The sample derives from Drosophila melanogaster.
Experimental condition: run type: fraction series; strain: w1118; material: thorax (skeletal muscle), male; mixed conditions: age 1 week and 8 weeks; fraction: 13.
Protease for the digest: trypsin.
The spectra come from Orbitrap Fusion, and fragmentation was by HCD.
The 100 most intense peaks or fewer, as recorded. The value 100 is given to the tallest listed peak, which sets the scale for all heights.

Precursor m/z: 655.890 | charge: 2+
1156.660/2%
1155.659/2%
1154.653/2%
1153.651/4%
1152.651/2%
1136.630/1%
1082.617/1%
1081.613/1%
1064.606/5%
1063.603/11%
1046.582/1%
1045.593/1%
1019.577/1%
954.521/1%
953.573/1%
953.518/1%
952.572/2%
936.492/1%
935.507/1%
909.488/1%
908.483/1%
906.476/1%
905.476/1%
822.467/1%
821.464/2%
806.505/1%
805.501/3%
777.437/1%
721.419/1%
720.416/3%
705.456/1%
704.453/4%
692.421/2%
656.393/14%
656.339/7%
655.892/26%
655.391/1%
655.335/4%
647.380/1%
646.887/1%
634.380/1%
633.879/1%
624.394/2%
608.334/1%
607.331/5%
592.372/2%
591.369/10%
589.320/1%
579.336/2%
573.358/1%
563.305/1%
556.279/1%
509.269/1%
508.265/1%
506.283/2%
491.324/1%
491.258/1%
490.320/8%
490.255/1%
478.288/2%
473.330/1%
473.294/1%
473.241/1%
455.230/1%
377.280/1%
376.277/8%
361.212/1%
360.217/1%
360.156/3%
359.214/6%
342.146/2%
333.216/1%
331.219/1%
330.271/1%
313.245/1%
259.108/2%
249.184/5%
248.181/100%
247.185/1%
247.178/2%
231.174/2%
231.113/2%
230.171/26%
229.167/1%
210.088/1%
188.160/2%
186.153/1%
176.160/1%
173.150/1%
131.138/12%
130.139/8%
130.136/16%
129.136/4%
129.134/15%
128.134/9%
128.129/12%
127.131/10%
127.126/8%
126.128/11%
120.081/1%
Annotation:
120.081 immonium F
126.128 reporter ion
127.126 reporter ion
127.131 reporter ion
128.129 reporter ion
128.134 reporter ion
129.134 reporter ion
129.136 reporter ion
130.136 reporter ion
130.139 reporter ion
131.138 reporter ion
230.171 cleaved tag
231.174 cleaved tag iso1
331.219 a1
359.214 b1
360.217 b1 iso1
376.277 y1
377.280 y1 iso1
473.294 y2-NH3
478.288 a2
490.320 y2
491.324 y2 iso1
506.283 b2
579.336 a3
589.320 b3-H2O
607.331 b3
608.334 b3 iso1
646.887 p-H2O²⁺
647.380 p-NH3²⁺
655.892 p²⁺
656.393 p²⁺ iso1
704.453 y4
705.456 y4 iso1
805.501 y5
806.505 y5 iso1
821.464 b5
822.467 b5 iso1
935.507 b6
952.572 y6
953.573 y6 iso1
Potential peptides: {"[TMT6plex]-EFTTLNK[TMT6plex]": "75%", "[TMT6plex]-EFTLTNK[TMT6plex]": "25%"}
Measured neutral mass: 1309.765 Da